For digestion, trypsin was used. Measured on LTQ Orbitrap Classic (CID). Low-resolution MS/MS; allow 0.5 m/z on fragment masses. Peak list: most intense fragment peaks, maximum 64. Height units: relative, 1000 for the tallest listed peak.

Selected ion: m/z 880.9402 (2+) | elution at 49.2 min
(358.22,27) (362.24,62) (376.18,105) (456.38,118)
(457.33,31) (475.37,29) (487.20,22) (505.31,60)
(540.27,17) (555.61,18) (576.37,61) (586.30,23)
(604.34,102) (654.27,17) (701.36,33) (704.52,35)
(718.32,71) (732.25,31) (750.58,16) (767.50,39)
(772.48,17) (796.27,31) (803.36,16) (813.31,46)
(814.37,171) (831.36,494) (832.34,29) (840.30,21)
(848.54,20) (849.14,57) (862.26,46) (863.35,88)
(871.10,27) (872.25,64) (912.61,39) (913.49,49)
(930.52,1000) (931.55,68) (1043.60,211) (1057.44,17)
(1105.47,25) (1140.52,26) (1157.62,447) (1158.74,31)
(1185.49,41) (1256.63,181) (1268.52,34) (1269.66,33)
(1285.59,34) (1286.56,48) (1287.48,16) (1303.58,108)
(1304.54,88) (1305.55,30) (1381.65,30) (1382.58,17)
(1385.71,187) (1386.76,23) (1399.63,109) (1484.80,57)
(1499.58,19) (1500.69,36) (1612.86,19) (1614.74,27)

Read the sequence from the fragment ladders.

From precursor m/z 880.9402 and charge 2+, the neutral mass comes to 1759.866 Da.

y ions in order from the C-terminus, measured from water plus a proton (19.018):
y 362.24: +343.22 = a gap (residues unknown)
y 475.37: +113.13 = L/I
y 576.37: +101.00 = T
y 704.52: +128.15 = K/Q
y 930.52: +226.00 = perhaps E + P, or L/I + L/I (order unknown)
y 1043.60: +113.08 = L/I
y 1157.62: +114.02 = N
y 1256.63: +99.01 = V
y 1385.71: +129.08 = E
y 1484.80: +99.09 = V
Intact peptide (MH+) less the final y ion: 276.07 = perhaps E + F, or E + M(+15.99), or L/I + Y (order unknown)

b ladder, read from the N-terminal end, beginning with a proton (1.007):
b 376.18: +375.17 = a gap (residues unknown)
b 505.31: +129.13 = E
b 604.34: +99.03 = V
b 718.32: +113.98 = N
b 831.36: +113.04 = L/I
b 1057.44: +226.08 = perhaps E + P, or L/I + L/I (order unknown)
b 1185.49: +128.05 = K/Q
b 1286.56: +101.07 = T
b 1399.63: +113.07 = L/I
b 1500.69: +101.06 = T
b 1614.74: +114.05 = N
Last b -> MH+ - H2O (whole peptide): 128.12 = K/Q

Putting the steps together: [gap 276.07]VEVNL[gap 226.08](K/Q)TLTN(K/Q). This is not a full sequence. Leu and Ile weigh the same, so both are written L.

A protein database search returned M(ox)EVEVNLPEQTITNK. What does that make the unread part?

276.07: M(ox)E, 276.078 by calculation
226.08: PE, 226.095 by calculation
The peptide's calculated mass is 1759.866 Da.

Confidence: very strong
Fragment assignments:
y8	930.52
b7	831.36
y10	1157.62
y9	1043.60
y12	1385.71
y11	1256.63
b7-NH3	814.37
b12	1399.63
b3	376.18
b5	604.34
b6	718.32
y8 13C	931.55
y3	362.24
y5	576.37
b4	505.31
y13	1484.80
y8-NH3	913.49
b11	1286.56
b7-H2O	813.31
b10	1185.49
y8-H2O	912.61
b13	1500.69
y6	704.52
b11-H2O	1268.52
b6-NH3	701.36
y10 13C	1158.74
b12-H2O	1381.65
b7 13C	832.34
y4	475.37
b14	1614.74
b3-H2O	358.22
y10-NH3	1140.52
y12 13C	1386.76
b5-H2O	586.30
b4-H2O	487.20
b9	1057.44
b11 13C	1287.48